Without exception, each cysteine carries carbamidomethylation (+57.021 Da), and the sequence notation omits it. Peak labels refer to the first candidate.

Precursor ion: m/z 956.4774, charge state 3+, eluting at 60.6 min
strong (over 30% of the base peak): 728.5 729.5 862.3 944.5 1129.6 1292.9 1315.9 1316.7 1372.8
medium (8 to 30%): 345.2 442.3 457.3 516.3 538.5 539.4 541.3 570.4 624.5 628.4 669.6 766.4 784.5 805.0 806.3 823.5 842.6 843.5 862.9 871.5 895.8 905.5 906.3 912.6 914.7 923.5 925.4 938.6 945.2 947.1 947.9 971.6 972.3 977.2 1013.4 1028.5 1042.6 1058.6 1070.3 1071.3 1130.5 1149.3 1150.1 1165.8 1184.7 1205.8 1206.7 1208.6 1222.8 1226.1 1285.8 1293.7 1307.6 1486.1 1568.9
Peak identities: no ion series assigned
Likeliest peptide: none found
Precursor neutral mass: 2866.410 Da

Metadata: Material from Cutibacterium granulosum DSM 20700 was analysed. enzyme=trypsin. The fragmentation method was CID, and the measurements were made on Orbitrap Fusion Lumos. Fragment masses are of low resolution, good to about 0.5 m/z.